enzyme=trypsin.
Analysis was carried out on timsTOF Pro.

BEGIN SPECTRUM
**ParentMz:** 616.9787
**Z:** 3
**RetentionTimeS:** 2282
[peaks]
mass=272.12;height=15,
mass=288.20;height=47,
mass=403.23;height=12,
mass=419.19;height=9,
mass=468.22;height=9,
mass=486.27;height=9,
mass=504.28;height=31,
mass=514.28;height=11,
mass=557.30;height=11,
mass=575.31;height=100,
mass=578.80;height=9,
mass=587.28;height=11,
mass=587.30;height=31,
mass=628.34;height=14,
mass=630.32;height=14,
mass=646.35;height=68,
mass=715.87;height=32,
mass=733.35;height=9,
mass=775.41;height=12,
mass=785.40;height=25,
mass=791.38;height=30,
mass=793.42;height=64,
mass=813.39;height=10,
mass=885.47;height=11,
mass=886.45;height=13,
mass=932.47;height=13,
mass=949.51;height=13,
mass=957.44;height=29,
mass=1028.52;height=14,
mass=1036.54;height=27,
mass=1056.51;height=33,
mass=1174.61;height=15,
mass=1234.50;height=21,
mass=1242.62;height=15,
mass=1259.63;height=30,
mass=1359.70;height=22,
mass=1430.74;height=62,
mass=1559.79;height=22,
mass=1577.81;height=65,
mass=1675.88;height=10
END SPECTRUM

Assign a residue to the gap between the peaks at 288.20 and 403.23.
Spacing 115.03 -> aspartate (D), residue mass 115.03.

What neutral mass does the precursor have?
The expression (m/z − 1.00728) × 3 evaluates to 1847.914 Da.

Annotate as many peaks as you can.
288.20 is y2, 403.23 is y3, 504.28 is y4, 575.31 is y5, 646.35 is y6, 793.42 is y7, 949.51 is y9, 1036.54 is y10, 587.30 is y11^2, 1359.70 is y13, 1430.74 is y14, 715.87 is y14^2, 1577.81 is y15, 272.12 is b3, 419.19 is b4, 813.39 is b8, 957.44 is b10, 1056.51 is b11, 486.27 is y4-H2O, 557.30 is y5-H2O, 628.34 is y6-H2O, 775.41 is y7-H2O, 932.47 is y9-NH3, 1242.62 is y12-H2O, 1559.79 is y15-H2O, 785.40 is a8, 1028.52 is a11

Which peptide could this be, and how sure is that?
GDVFAVSHSGVFAATDLR, firm, 99%

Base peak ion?
The ion y5 gives the peak at m/z 575.31; it corresponds to the last 5 residues (ATDLR), charge 1+.

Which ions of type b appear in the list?
b3, b4, b8, b10 and b11.